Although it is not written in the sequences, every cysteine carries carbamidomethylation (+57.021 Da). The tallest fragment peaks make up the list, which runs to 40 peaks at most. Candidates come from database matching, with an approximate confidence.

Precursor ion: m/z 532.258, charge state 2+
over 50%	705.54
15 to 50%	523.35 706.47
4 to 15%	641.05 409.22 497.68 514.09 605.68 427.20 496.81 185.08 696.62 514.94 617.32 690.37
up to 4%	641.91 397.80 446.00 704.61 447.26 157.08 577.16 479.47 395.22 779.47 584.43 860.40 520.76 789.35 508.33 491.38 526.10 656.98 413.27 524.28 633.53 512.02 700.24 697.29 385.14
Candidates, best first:
1. [+42.0106]-MDASATVAAGK: 90%
Modifications: acetylation on the N-terminus; Molecular formula: C43H74N12O17S; Theoretical neutral mass: 1062.5016 Da; Explained intensity: 17%; Order not shown by the fragments: M1-A3, A5-A8, G10-K11
Labelled peaks:
mz,ion
523.35,precursor-H2O++
617.32,y7+
690.37,a7+
704.61,y8+
447.26,b4+
860.40,b9+
789.35,b8+
700.24,b7-H2O+

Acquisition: Proteolytic enzyme: trypsin. Ion dissociation was performed by CID. Fragment masses are of low resolution, good to about 0.5 m/z.